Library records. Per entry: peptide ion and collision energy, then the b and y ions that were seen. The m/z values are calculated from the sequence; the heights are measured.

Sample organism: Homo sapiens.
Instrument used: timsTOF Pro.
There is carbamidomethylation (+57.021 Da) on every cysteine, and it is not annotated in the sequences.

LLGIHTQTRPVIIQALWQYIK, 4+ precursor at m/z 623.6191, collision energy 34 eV
227.175(16%) = b2
260.197(28%) = y2
369.203(29%) = y5 2+
397.281(28%) = b4
423.260(52%) = y3
425.745(33%) = y6 2+
461.263(26%) = y7 2+
510.801(55%) = b9 2+
525.293(50%) = y8 2+
534.340(46%) = b5
551.319(66%) = y4
581.835(62%) = y9 2+
608.862(100%) = b11 2+
635.388(17%) = b6
665.404(89%) = b12 2+
721.946(48%) = b13 2+
737.398(33%) = y5
763.446(6%) = b7
785.975(32%) = b14 2+
814.488(20%) = y13 2+
821.494(27%) = b15 2+
850.482(61%) = y6
878.036(23%) = b16 2+
921.519(48%) = y7
929.041(43%) = y15 2+
971.075(13%) = b17 2+
979.565(39%) = y16 2+
1020.595(7%) = b9
1048.094(44%) = y17 2+
1049.578(32%) = y8
1104.636(24%) = y18 2+
1216.716(6%) = b11

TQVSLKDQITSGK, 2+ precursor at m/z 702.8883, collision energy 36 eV
230.114(84%) = b2
291.166(34%) = y3
329.182(50%) = b3
392.214(100%) = y4
416.214(28%) = b4
505.298(49%) = y5
633.357(59%) = y6
657.393(48%) = b6
748.384(71%) = y7
772.420(20%) = b7
876.479(66%) = y8
900.479(33%) = b8
989.563(17%) = y9
1076.595(52%) = y10
1175.663(24%) = y11

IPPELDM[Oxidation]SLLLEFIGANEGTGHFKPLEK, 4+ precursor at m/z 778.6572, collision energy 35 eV
276.155(30%) = y2
437.239(12%) = b4
486.292(87%) = y4
528.795(52%) = y9 2+
550.324(26%) = b5
557.306(49%) = y10 2+
614.387(25%) = y5
621.828(35%) = y11 2+
665.350(11%) = b6
678.849(38%) = y12 2+
714.367(23%) = y13 2+
742.878(100%) = y14 2+
761.456(6%) = y6
799.420(67%) = y15 2+
812.386(12%) = b7
872.954(63%) = y16 2+
898.515(37%) = y7
899.418(42%) = b8
937.476(44%) = y17 2+
955.536(18%) = y8
994.018(41%) = y18 2+
1012.502(60%) = b9
1050.560(18%) = y19 2+
1125.586(56%) = b10
1238.670(14%) = b11
1242.648(12%) = y11
1356.691(11%) = y12
1367.713(13%) = b12
1427.728(25%) = y13
1514.781(5%) = b13
1597.833(7%) = y15

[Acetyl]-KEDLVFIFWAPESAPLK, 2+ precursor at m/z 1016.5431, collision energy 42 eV
260.197(85%) = y2
357.250(27%) = y3
415.182(66%) = b3
428.287(100%) = y4
515.319(60%) = y5
528.266(68%) = b4
627.335(64%) = b5
741.414(49%) = y7
774.403(31%) = b6
812.451(48%) = y8
887.487(56%) = b7
998.531(60%) = y9
1034.556(96%) = b8
1145.599(58%) = y10
1220.635(31%) = b9
1291.672(26%) = b10
1504.820(26%) = y13

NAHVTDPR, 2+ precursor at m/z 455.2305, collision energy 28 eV
272.172(100%) = y2
323.146(35%) = b3
422.215(18%) = b4
488.246(25%) = y4
523.262(21%) = b5
587.315(19%) = y5
638.289(31%) = b6
724.374(13%) = y6

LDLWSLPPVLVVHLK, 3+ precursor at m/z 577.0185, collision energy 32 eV
342.202(69%) = b3
397.256(63%) = y3
496.324(25%) = y4
501.329(100%) = y9 2+
595.393(51%) = y5
615.314(14%) = b5
708.477(25%) = y6
728.398(42%) = b6
825.451(76%) = b7
904.598(49%) = y8
1001.651(62%) = y9

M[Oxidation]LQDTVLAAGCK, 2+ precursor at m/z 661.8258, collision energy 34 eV
261.127(69%) = b2
504.212(100%) = b4
506.239(42%) = y5
619.323(40%) = y6
704.328(42%) = b6
817.412(56%) = b7
819.439(52%) = y8
934.466(27%) = y9
1062.525(36%) = y10

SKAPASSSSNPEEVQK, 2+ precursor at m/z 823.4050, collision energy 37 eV
216.134(100%) = b2
275.171(83%) = y2
287.171(98%) = b3
374.240(76%) = y3
455.261(12%) = b5
503.282(55%) = y4
542.293(18%) = b6
629.325(61%) = b7
716.357(48%) = b8
729.378(52%) = y6
803.389(31%) = b9
843.421(44%) = y7
917.432(79%) = b10
1017.485(61%) = y9
1104.517(56%) = y10
1191.549(31%) = y11
1262.586(43%) = y12
1359.639(88%) = y13
1430.676(31%) = y14

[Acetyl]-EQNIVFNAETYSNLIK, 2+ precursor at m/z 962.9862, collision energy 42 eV
300.119(59%) = b2
373.281(44%) = y3
414.162(100%) = b3
487.324(44%) = y4
527.246(66%) = b4
574.356(73%) = y5
626.314(79%) = b5
737.419(21%) = y6
773.383(38%) = b6
838.467(29%) = y7
887.426(34%) = b7
958.463(8%) = b8
967.509(35%) = y8
1038.547(17%) = y9
1152.589(38%) = y10
1299.658(27%) = y11
1398.726(45%) = y12
1438.649(46%) = b12
1511.810(16%) = y13

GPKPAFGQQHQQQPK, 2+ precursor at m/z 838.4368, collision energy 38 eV
283.176(100%) = b3
500.283(76%) = y4
598.335(68%) = b6
911.473(51%) = b9
1048.532(57%) = b10

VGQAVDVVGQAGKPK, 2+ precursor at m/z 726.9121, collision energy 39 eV
244.166(34%) = y2
285.156(43%) = b3
356.193(78%) = b4
372.261(17%) = y3
429.282(26%) = y4
455.261(33%) = b5
500.319(31%) = y5
570.288(41%) = b6
628.378(14%) = y6
669.357(36%) = b7
685.399(100%) = y7
768.425(12%) = b8
784.468(72%) = y8
825.446(3%) = b9
883.536(28%) = y9
953.505(5%) = b10
998.563(55%) = y10
1024.542(8%) = b11
1081.564(1%) = b12
1097.631(31%) = y11
1168.668(22%) = y12
1209.659(7%) = b13
1353.749(5%) = y14

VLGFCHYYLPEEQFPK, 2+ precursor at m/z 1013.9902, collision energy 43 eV
244.166(37%) = y2
270.181(60%) = b3
391.234(27%) = y3
417.250(17%) = b4
519.293(29%) = y4
577.280(44%) = b5
648.335(18%) = y5
714.339(36%) = b6
777.378(21%) = y6
874.430(100%) = y7
877.403(18%) = b7
987.515(14%) = y8
1040.466(7%) = b8
1150.578(29%) = y9
1153.550(46%) = b9
1250.603(7%) = b10
1313.641(20%) = y10
1379.645(34%) = b11
1450.700(17%) = y11